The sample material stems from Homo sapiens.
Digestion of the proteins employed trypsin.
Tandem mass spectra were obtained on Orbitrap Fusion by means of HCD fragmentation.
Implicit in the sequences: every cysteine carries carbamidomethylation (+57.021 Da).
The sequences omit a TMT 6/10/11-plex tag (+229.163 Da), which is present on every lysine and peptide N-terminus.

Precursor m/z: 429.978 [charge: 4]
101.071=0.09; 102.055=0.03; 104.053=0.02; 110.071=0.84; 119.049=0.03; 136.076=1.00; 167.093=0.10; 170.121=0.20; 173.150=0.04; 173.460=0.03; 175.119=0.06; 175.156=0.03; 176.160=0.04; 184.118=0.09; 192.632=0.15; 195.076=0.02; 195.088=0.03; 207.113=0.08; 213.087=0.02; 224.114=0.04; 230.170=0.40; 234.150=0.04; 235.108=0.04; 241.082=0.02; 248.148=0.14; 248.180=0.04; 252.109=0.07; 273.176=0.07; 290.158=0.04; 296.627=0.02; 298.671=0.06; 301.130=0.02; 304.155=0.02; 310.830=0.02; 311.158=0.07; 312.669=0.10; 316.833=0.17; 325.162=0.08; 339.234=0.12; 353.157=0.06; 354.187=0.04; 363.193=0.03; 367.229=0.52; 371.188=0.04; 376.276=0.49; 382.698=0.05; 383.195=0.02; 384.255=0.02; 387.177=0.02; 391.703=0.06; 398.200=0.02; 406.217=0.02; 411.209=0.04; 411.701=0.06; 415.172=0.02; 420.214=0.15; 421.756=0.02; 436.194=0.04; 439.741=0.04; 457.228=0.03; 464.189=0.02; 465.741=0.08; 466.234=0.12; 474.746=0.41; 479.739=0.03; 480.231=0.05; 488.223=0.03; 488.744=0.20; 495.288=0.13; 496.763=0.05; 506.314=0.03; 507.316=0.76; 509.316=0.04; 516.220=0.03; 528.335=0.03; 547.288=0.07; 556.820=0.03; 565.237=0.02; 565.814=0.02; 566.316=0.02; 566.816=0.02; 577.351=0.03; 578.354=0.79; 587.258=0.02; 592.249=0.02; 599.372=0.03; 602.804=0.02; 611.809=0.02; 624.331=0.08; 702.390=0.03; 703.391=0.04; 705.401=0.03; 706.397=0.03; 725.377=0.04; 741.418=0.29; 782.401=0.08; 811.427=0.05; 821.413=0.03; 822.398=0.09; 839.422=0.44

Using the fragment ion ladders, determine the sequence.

Precursor neutral mass is 1715.883 Da (m/z 429.978, charge state 4+).

y series read C-terminus first; origin at water plus a proton (19.018):
y1 376.276: +357.258 = K(+229.16)
y2 507.316: +131.040 = M
y3 578.354: +71.038 = A
y4 741.418: +163.064 = Y
From the last y ion to the whole peptide (MH+): 975.47 = a gap that this step does not resolve

Series: b; read from: N-terminus; start: a proton (1.007):
b1 367.229: +366.222 = H with the terminal +229.16
b2 495.288: +128.059 = Q
b3 624.331: +129.043 = E
b4 725.377: +101.046 = T
b5 782.401: +57.024 = G
b6 839.422: +57.021 = G

Between the cleavages of b 839.422 and y 741.418, by the precursor mass: 137.06 = H

We match the spectrum to HQETGGHYAMK, calculated mass 1715.882 Da.

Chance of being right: 99%
What each peak is: 101.07: immonium Q, 102.06: immonium E, 104.05: immonium M, 110.07: immonium H, 136.08: immonium Y, 167.09: int(GH-CO), 184.12: b1++, 195.09: int(GH), 207.11: int(YA-CO), 230.17: cleaved tag, 235.11: int(YA), 248.15: b2++, 252.11: int(GGH), 301.13: int(HY), 304.16: b3-NH3++, 312.67: b3++, 339.23: a1, 353.16: int(TGGH), 354.19: b4-H2O++, 363.19: b4++, 367.23: b1, 376.28: y1, 382.70: b5-H2O++, 391.70: b5++, 411.21: b6-H2O++, 411.70: b6-NH3++, 415.17: int(GGHY), 420.21: b6++, 439.74: y5++, 479.74: b7-H2O++, 480.23: b7-NH3++, 488.74: b7++, 495.29: b2, 496.76: y7++, 507.32: y2, 547.29: y8++, 578.35: y3, 602.80: y9-H2O++, 611.81: y9++, 624.33: b3, 725.38: b4, 741.42: y4, 782.40: b5, 811.43: a6, 821.41: b6-H2O, 822.40: b6-NH3, 839.42: b6